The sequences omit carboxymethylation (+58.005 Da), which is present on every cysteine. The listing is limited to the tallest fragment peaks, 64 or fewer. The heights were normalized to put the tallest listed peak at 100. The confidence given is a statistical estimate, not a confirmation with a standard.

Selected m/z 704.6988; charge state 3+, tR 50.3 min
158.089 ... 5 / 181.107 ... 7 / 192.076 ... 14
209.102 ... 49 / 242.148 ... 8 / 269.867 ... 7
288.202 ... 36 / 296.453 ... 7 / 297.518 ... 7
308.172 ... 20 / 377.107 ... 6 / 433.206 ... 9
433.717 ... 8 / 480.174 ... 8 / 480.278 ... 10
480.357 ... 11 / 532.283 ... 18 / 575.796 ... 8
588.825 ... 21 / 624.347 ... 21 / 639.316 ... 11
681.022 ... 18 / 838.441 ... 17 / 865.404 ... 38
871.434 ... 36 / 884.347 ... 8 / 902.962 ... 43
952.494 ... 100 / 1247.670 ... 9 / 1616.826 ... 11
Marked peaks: 288.20 y2, 865.40 y7, 433.21 y7²⁺, 838.44 y14²⁺, 902.96 y15²⁺, 952.49 y16²⁺, 681.02 y17³⁺, 209.10 b2, 308.17 b3, 532.28 b9²⁺, 588.83 b10²⁺, 1247.67 b11, 624.35 b11²⁺, 181.11 a2, 242.15 int QL
Peptide: AHVETLRQQLAPYSDDLR
Confidence: highly likely, 90%
Modified residues: none
Molecular formula: C91H146N28O30
Theoretical neutral mass: 2111.0760 Da
Bonds covered: 8 of 17
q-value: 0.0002
Species: Bos taurus

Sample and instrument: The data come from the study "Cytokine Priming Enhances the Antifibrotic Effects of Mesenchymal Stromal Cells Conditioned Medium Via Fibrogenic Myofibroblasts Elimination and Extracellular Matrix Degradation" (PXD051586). Source organism: Homo sapiens. The sample: strain: adipose-derived mesenchymal stromal cells; material: conditioned medium; treatment: none (resting); extract: proteins retained on 3 kDa filter. Protease: trypsin. Source instrument: Orbitrap Fusion.